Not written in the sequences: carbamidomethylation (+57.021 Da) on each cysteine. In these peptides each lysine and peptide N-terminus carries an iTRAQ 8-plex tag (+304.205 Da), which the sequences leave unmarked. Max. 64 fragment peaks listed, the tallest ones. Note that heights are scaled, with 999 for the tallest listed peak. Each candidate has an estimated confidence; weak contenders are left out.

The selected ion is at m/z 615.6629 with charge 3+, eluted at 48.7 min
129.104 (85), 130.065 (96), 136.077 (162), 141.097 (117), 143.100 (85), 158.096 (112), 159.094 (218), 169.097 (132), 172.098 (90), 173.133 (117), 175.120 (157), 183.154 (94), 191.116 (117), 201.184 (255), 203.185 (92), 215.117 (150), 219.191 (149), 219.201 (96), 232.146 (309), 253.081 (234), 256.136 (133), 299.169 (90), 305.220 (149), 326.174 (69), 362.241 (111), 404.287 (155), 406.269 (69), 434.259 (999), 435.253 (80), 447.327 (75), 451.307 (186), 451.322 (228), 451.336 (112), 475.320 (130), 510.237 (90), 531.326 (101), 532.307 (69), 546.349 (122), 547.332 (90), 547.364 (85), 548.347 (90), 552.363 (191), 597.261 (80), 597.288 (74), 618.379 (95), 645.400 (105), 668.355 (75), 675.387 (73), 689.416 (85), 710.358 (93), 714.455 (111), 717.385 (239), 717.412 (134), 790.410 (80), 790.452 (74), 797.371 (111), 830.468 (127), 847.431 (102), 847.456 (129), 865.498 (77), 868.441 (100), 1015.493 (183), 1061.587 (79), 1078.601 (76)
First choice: EPWIFASLSYDGR, probability 90%
Chemical formula: C79[13C]7H125N20[15N]O24; Precursor error: +13.9 ppm; Matched intensity: 30%; Bond coverage: 8 of 12; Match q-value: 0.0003; Neutral mass: 1843.967 Da
Peak identities: Imm-Y 136.08, Imm-W 159.09, y1 175.12, y2-NH3 215.12, b1 434.26, y4 510.24, y5 597.26, y6 710.36, b3 717.39, y7 797.37, b4 830.47, y9 1015.49

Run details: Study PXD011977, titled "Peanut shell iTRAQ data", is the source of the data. The sample under study is from Arachis hypogaea. Conditions of this sample: run type: fraction series; material: shell; extract: high-pH reversed-phase peptide fraction; itraq channels: mixed treatment conditions. Digestion: trypsin. Spectrometer: TripleTOF 5600.